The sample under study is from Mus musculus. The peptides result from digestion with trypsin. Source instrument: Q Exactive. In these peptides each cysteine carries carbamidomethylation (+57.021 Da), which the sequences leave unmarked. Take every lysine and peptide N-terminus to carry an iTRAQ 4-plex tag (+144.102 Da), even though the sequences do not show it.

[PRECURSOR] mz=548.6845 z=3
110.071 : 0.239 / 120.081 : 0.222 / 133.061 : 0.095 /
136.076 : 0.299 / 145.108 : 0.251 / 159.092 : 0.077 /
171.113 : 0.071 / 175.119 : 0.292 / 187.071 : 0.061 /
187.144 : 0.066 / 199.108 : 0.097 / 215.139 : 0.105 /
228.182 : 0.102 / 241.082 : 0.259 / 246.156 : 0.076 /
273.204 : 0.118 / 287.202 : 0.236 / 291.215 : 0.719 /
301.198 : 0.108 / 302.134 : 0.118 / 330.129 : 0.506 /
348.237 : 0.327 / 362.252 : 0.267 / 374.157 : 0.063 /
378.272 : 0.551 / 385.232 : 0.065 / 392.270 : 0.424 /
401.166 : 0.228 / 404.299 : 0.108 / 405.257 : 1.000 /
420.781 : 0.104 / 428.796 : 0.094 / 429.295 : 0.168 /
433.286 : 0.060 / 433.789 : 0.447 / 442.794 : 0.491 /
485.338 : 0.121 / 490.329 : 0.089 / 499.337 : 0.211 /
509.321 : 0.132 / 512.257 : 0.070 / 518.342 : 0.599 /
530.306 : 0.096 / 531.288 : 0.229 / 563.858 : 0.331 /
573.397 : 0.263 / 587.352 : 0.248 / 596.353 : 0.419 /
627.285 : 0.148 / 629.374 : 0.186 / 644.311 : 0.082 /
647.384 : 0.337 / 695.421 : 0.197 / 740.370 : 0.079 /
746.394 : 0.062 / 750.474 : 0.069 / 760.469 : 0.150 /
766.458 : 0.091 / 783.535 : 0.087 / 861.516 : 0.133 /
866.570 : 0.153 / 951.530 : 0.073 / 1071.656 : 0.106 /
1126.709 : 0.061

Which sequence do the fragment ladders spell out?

For precursor m/z 548.6845 and charge 3+: neutral mass 1643.032 Da.

The y ions, taken from the C-terminus, build up from water plus a proton (19.018):
y1 291.215: +272.197 = K(+144.10)
y2 348.237: +57.022 = G
y3 405.257: +57.020 = G
y4 518.342: +113.085 = L/I
y5 647.384: +129.042 = E
y6 760.469: +113.085 = L/I
y7 861.516: +101.047 = T
y9 1071.656: +210.140 = possibly L/I + P
Delta (MH+ - last y): 572.38 = possibly K(+144.10) + R, after taking off the terminal +144.10

b ladder (N-terminus first), start = proton (1.007):
b? 301.198: +300.191 = possibly R, or G + V, after taking off the terminal +144.10
b? 573.397: +272.199 = K(+144.10)
b? 783.535: +210.138 = possibly L/I + P
b? 1126.709: +343.174 = a gap of unknown composition

Reading, N- to C-terminus: [gap 300.191]K[gap 210.138]TLELGGK (unresolved stretches are given as masses). L = Leu or Ile.

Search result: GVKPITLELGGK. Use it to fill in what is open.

[iTRAQ4plex]-GV accounts for the 300.191 gap (calc. 300.192).
PI accounts for the 210.138 gap (calc. 210.137).
The peptide's calculated mass is 1643.035 Da.

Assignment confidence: 99%
Explained peaks: y(3) at 405.257, y(1) at 291.215, y(4) at 518.342, b(6)^2 at 442.794, b(6)-18^2 at 433.789, b(5)^2 at 392.270, y(5) at 647.384, b(8)^2 at 563.858, y(2) at 348.237, b(3) at 573.397, cleaved tag at 145.108, b(3)^2 at 287.202, b(7)^2 at 499.337, y(5)-18 at 629.374, b(6)-18 at 866.570, y(6) at 760.469, y(7) at 861.516, a(2) at 273.204, b(2) at 301.198, y(9) at 1071.656, int. IT at 215.139, b(7)-18^2 at 490.329, b(5) at 783.535, int. LG at 171.113, int. IT-28 at 187.144, b(8) at 1126.709